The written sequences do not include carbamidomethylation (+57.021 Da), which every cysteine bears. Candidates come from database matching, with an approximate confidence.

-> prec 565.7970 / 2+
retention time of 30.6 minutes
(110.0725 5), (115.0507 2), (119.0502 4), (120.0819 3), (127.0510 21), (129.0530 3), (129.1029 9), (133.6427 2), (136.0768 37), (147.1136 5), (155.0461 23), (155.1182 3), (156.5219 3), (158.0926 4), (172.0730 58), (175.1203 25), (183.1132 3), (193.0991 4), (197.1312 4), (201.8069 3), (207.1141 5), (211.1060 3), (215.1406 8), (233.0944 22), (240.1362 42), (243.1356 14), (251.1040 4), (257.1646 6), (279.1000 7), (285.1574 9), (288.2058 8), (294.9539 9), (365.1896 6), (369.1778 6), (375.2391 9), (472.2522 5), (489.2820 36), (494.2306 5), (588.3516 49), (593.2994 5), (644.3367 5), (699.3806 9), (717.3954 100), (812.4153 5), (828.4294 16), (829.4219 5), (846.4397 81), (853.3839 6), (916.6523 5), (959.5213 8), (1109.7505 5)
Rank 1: GNIEEVNSLR
Probability: 0.99
Competing matches: -
Explained intensity: 65%
Protein's organism: Homo sapiens
Residues the ladder does not order: G1-N2
Labelled peaks: y1 +R (175.12), y2 +L (288.21), y3 +S (375.24), y4 +N (489.28), y5 +V (588.35), y6 +E (717.40), y7 +E (846.44), y8 +I (959.52), b2 +GN (172.07), b3 +I (285.16), y1-NH3 (158.09), y4-NH3 (472.25), y6-H2O (699.38), y7-H2O (828.43), b2-NH3 (155.05), a3 (257.16), int. IE-CO (215.14), int. IE (243.14)

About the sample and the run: Material from Homo sapiens was analysed. Fragmentation = HCD.